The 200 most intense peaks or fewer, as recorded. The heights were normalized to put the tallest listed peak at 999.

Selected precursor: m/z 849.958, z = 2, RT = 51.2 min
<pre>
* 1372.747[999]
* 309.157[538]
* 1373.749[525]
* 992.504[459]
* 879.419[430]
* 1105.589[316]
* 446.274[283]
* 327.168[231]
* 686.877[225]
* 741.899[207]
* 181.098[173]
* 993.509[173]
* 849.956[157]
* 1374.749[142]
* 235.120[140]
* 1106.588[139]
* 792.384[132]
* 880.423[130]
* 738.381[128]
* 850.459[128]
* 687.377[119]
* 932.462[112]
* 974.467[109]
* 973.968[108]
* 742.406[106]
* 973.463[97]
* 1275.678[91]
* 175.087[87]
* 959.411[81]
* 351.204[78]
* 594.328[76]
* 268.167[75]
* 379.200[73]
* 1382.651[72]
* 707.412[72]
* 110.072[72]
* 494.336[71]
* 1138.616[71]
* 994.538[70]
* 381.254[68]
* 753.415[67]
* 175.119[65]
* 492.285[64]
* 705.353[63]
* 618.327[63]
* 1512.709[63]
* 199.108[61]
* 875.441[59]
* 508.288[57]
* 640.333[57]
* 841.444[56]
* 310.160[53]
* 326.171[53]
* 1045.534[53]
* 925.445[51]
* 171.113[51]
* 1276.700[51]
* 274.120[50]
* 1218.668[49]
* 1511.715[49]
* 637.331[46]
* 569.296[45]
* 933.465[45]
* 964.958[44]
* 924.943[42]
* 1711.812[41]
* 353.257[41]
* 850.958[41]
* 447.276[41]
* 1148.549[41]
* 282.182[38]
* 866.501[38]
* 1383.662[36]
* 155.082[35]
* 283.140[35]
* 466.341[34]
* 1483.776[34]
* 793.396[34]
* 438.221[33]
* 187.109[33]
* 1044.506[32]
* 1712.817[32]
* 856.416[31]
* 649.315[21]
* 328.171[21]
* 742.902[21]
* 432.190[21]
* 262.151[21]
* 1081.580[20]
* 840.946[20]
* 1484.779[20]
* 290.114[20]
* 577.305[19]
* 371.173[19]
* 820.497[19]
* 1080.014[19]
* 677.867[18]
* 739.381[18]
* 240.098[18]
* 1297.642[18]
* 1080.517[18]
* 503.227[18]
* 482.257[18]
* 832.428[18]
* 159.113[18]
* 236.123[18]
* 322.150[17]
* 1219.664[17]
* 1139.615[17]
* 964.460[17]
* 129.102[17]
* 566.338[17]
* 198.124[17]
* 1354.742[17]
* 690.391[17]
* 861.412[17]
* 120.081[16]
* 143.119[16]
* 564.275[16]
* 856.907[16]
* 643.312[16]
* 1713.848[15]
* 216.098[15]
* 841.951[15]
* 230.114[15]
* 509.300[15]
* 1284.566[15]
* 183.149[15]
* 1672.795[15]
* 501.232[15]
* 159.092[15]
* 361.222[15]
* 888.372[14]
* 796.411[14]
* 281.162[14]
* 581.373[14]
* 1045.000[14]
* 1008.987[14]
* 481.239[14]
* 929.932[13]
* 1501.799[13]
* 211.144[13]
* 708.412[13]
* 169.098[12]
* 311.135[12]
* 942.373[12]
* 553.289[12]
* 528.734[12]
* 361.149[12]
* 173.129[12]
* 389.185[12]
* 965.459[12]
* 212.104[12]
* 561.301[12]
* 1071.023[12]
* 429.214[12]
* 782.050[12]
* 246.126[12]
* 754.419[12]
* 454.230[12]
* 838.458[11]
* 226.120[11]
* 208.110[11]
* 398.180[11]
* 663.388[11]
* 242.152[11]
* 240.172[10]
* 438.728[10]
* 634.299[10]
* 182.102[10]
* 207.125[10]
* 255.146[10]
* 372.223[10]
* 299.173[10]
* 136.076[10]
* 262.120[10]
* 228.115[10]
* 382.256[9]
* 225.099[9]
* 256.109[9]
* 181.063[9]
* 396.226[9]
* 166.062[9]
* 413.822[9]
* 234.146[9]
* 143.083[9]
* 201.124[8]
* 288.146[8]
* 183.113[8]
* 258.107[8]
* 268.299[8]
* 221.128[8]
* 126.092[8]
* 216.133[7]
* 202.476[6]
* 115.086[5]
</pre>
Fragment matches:
* 1372.747 = y14
* 309.157 = b3-18
* 1373.749 = y14 iso1
* 992.504 = y10
* 879.419 = y9
* 1105.589 = y11
* 446.274 = y4
* 327.168 = b3
* 686.877 = y14(2+)
* 741.899 = y15-18(2+)
* 181.098 = b2-18
* 993.509 = y10 iso1
* 849.956 = p(2+)
* 1374.749 = y14 iso2
* 1106.588 = y11 iso1
* 792.384 = y8
* 880.423 = y9 iso1
* 850.459 = p(2+) iso1
* 687.377 = y14(2+) iso1
* 742.406 = y15-18(2+) iso1
* 1275.678 = y13
* 594.328 = b6
* 268.167 = PGL internal
* 707.412 = b7
* 494.336 = PGLLL internal
* 1138.616 = b12
* 175.119 = y1
* 705.353 = y7
* 618.327 = y6
* 199.108 = b2
* 841.444 = p-17(2+)
* 310.160 = b3-18 iso1
* 171.113 = a2
* 1218.668 = y12
* 850.958 = p(2+) iso2
* 447.276 = y4 iso1
* 155.082 = PG internal
* 283.140 = QPG internal
* 1483.776 = y15-17
* 328.171 = b3 iso1
* 742.902 = y15-18(2+) iso2
* 1081.580 = b11
* 840.946 = p-18(2+)
* 1484.779 = y15-17 iso1
* 577.305 = b6-17
* 820.497 = b8
* 677.867 = y14-18(2+)
* 1219.664 = y12 iso1
* 1139.615 = b12 iso1
* 198.124 = QP-28 internal
* 1354.742 = y14-18
* 690.391 = b7-17
* 861.412 = y9-18
* 841.951 = p-17(2+) iso1
* 230.114 = TQ internal
* 481.239 = b5
* 708.412 = b7 iso1
* 553.289 = y11(2+)
* 173.129 = LS-28 internal
* 212.104 = TQ-18 internal
* 561.301 = y5
* 226.120 = QP internal
* 182.102 = b2-18 iso1
* 372.223 = y3-17
* 299.173 = a3
* 396.226 = QPGL internal
* 201.124 = LS internal
* 183.113 = LS-18 internal
Sequences that fit:
1) PTQPGLLLSSSGDGTLR, probability 0.99
Calculated mass: 1697.8948 Da | Observed mass: 1697.901 Da | Order not fixed by the main ion series: P1-T2, G14-L16

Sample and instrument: The sample analysed here came from Homo sapiens. These are HCD spectra.